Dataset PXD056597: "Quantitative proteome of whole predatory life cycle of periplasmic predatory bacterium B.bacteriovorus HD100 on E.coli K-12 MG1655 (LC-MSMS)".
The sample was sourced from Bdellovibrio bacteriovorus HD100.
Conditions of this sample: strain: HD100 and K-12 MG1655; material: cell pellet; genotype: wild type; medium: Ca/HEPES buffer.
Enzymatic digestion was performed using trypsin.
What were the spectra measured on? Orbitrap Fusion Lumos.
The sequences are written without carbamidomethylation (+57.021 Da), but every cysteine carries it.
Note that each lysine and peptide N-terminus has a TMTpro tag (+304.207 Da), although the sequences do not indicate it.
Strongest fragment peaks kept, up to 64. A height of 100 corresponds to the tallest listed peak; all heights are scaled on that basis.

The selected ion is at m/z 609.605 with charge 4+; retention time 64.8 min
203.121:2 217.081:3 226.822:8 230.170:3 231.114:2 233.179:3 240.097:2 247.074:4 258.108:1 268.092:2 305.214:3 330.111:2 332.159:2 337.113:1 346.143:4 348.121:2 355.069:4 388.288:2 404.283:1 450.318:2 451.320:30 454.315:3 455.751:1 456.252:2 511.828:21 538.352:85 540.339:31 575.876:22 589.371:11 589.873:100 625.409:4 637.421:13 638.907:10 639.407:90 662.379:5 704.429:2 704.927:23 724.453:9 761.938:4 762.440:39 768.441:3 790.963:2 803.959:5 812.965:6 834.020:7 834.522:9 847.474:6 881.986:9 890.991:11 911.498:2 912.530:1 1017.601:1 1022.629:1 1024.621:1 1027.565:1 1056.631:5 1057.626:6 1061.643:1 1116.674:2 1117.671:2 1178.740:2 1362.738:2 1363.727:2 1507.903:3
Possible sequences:
1) KGLDGVVMDTSSVSK 0.99
Formula: C87[13C]21H186N20[15N]6O33S | Calculated mass: 2434.3923 Da | Intensity explained: 77% | Bonds covered: 12 of 14 | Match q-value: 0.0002 | Organism: Bdellovibrio bacteriovorus | Order not fixed by the main ion series: K1-L3
Peak annotations:
203.121 2 internal-VM-CO
217.081 3 internal-DT
226.822 8 none
230.170 3 none
231.114 2 internal-VM
233.179 3 none
240.097 2 none
247.074 4 internal-MD
258.108 1 none
268.092 2 none
305.214 3 tag ion
330.111 2 internal-MDT-H2O
332.159 2 none
337.113 1 none
346.143 4 internal-VMD
348.121 2 internal-MDT
355.069 4 none
388.288 2 none
404.283 1 none
450.318 2 none
451.320 30 y1
454.315 3 b3++
455.751 1 none
456.252 2 none
511.828 21 b4++
538.352 85 y2
540.339 31 b5++
575.876 22 none
589.371 11 none
589.873 100 b6++
625.409 4 none
637.421 13 y3
638.907 10 none
639.407 90 b7++
662.379 5 none
704.429 2 none
704.927 23 b8++
724.453 9 y4
761.938 4 none
762.440 39 b9++
768.441 3 none
790.963 2 none
803.959 5 b10-H2O++
812.965 6 b10++
834.020 7 none
834.522 9 none
847.474 6 b11-H2O++
881.986 9 none
890.991 11 b12-H2O++
911.498 2 none
912.530 1 y6
1017.601 1 none
1022.629 1 none
1024.621 1 none
1027.565 1 y7
1056.631 5 none
1057.626 6 none
1061.643 1 none
1116.674 2 none
1117.671 2 none
1178.740 2 b6
1362.738 2 none
1363.727 2 none
1507.903 3 none